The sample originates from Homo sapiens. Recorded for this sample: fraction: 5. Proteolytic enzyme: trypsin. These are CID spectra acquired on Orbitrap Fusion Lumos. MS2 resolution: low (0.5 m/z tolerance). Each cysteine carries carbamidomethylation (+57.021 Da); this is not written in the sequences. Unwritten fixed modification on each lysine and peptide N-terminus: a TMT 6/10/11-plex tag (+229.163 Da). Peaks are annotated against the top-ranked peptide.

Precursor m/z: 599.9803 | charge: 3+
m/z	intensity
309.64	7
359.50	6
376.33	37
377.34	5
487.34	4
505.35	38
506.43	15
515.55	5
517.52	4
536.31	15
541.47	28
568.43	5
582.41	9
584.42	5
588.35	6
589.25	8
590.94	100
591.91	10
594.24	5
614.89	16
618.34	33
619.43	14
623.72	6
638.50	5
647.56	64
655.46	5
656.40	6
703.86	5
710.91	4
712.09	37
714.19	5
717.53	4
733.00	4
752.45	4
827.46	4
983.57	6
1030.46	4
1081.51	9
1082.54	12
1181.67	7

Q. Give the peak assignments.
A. 376.33 (y(1)), 505.35 (y(2)), 618.34 (y(3)), 717.53 (y(4)), 656.40 (y(9)(2+)), 1081.51 (b(7)), 541.47 (b(7)(2+)), 590.94 (b(8)(2+)), 647.56 (b(9)(2+)), 712.09 (b(10)(2+)), 638.50 (b(9)-18(2+)), 377.34 (y(1) iso1), 506.43 (y(2) iso1), 619.43 (y(3) iso1)

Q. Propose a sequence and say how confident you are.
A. EQSNDDYVLEK [99%]

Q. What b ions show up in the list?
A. b7, b8, b9 and b10.

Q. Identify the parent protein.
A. DNA excision repair protein ERCC-6 (ERCC6, Q03468), residues 1244 to 1254.